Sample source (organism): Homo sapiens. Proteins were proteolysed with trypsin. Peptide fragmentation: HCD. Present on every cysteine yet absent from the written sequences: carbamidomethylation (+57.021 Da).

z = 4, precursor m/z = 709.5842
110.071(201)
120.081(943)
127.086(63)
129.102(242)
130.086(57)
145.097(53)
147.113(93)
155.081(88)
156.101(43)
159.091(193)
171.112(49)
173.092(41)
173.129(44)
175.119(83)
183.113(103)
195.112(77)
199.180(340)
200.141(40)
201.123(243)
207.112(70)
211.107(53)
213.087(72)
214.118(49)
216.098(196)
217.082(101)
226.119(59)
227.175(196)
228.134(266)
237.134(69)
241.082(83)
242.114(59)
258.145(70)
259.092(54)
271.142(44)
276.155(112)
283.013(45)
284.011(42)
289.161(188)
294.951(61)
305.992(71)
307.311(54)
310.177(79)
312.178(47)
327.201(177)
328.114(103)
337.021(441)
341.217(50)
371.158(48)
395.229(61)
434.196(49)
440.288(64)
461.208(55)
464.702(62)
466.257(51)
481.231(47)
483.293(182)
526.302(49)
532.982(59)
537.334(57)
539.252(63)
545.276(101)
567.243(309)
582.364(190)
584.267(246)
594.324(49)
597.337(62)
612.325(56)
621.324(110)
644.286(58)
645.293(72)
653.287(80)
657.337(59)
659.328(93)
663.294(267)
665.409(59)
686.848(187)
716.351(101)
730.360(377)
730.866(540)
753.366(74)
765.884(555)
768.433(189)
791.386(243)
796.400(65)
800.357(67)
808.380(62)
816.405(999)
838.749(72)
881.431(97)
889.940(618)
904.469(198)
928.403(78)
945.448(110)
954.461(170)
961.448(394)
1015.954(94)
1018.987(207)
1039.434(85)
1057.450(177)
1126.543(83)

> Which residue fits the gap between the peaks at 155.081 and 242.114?
A residue mass of 87.032, that of serine (S), matches the observed gap of 87.033.

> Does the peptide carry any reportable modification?
Yes (deamidation on Q10).

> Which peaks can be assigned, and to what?
147.11 [y1], 276.16 [y2], 663.29 [y6], 791.39 [y7], 904.47 [y8], 621.32 [y11++], 686.85 [y12++], 730.36 [y13++], 765.88 [y14++], 816.41 [y15++], 889.94 [y16++], 954.46 [y17++], 1018.99 [y18++], 155.08 [b2], 242.11 [b3], 371.16 [b4], 584.27 [b6], 928.40 [b9], 1057.45 [b10], 129.10 [y1-H2O], 130.09 [y1-NH3], 258.15 [y2-H2O], 612.33 [y11-H2O++], 881.43 [y16-NH3++], 945.45 [y17-H2O++], 567.24 [b6-NH3], 653.29 [b7-H2O], 1039.43 [b10-H2O], 127.09 [a2], 214.12 [a3], 145.10 [internal TA-CO], 173.09 [internal TA], 199.18 [internal LL-CO], 216.10 [internal SQ], 217.08 [internal SE], 227.18 [internal LL], 241.08 [internal EQ[Deamidated]-H2O], 259.09 [internal EQ[Deamidated]], 110.07 [H immonium], 120.08 [F immonium], 730.87 [y13++ 13C]

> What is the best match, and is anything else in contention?
GPSENVSQEQ[Deamidated]FTASMSHLLKGNSEEK (98%)

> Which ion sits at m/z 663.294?
At m/z 663.294 the ion is y6, which denotes the last 6 residues (GNSEEK), charge 1+.

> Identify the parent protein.
MTOR-associated protein MEAK7 (MEAK7, Q6P9B6), residues 81 to 106.

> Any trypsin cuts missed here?
1 skipped, after K20.